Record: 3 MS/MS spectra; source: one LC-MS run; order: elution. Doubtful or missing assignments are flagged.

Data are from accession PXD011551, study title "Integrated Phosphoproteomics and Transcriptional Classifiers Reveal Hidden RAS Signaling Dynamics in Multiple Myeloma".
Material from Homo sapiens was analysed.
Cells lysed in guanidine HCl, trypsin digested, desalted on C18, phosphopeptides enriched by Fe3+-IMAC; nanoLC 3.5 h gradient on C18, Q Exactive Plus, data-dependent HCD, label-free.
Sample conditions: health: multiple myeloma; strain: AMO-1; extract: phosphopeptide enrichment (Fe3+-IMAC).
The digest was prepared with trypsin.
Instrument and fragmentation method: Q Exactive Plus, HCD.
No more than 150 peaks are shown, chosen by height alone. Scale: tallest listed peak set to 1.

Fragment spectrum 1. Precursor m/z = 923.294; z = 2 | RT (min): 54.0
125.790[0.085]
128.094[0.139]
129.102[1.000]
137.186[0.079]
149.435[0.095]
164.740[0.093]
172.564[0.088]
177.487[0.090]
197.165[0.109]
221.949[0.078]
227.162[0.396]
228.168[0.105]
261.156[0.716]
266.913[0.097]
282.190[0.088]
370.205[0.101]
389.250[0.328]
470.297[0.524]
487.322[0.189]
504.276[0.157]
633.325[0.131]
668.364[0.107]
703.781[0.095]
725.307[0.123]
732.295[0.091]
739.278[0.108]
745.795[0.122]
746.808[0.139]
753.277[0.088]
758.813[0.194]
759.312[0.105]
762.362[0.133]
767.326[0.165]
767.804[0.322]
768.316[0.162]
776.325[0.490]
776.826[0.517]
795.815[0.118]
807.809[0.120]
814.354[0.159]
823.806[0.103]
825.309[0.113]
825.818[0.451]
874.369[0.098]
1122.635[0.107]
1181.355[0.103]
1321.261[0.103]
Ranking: unknown

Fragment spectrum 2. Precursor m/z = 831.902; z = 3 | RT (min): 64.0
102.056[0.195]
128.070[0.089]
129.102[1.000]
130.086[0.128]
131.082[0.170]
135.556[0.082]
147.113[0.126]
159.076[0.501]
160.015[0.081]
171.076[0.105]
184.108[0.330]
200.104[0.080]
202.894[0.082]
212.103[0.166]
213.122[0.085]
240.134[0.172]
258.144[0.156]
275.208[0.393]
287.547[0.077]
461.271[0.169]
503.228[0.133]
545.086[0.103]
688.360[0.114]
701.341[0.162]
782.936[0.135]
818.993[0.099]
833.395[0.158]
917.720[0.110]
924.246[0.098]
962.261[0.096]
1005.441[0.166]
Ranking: not identified

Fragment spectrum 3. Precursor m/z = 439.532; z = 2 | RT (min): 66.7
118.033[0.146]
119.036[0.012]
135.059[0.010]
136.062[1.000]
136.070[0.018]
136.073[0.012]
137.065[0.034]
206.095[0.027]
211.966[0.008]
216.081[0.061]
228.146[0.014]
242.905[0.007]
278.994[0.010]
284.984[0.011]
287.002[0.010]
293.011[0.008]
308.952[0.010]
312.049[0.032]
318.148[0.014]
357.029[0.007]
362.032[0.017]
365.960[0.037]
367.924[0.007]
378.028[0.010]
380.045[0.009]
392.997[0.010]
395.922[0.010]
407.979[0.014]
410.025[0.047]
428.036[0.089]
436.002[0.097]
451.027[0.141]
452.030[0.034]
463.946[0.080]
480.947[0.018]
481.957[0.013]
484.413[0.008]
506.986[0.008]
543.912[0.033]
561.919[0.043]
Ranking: not identified